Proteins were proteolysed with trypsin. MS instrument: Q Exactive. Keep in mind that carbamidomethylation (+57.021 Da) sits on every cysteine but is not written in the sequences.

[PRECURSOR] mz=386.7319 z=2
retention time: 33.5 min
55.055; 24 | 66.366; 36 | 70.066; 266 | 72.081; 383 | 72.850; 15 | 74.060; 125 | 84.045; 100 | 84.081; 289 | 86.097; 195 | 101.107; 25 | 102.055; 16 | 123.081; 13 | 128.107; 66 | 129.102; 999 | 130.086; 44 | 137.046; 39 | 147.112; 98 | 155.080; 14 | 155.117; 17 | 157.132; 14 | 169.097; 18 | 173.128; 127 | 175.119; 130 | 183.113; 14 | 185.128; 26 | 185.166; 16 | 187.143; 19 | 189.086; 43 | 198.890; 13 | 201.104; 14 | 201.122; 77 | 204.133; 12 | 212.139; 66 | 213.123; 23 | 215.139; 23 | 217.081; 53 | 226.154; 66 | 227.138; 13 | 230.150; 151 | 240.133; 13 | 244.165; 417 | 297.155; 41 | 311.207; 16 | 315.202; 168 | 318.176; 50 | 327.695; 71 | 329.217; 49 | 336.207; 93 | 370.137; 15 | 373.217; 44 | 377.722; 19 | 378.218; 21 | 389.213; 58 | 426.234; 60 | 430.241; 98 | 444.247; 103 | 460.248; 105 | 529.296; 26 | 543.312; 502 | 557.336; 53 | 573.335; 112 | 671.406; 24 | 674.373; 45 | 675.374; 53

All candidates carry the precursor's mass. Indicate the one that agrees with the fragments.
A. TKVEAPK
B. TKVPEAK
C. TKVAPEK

A = TKVEAPK. b and y ions matched: 10 for A, 7 for B and 7 for C.

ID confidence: very strong, 99%
Matched peaks: 147.112 is y1, 244.165 is y2, 315.202 is y3, 444.247 is y4, 543.312 is y5, 671.406 is y6, 336.207 is y6 2+, 230.150 is b2, 329.217 is b3, 529.296 is b5, 129.102 is y1-H2O, 130.086 is y1-NH3, 226.154 is y2-H2O, 227.138 is y2-NH3, 426.234 is y4-H2O, 327.695 is y6-NH3 2+, 212.139 is b2-H2O, 213.123 is b2-NH3, 311.207 is b3-H2O, 74.060 is a1, 377.722 is precursor-H2O 2+, 378.218 is precursor-NH3 2+, 169.097 is AP internal, 70.066 is immonium P, 72.081 is immonium V, 84.045 is immonium E-H2O, 84.081 is immonium K-NH3, 101.107 is immonium K, 102.055 is immonium E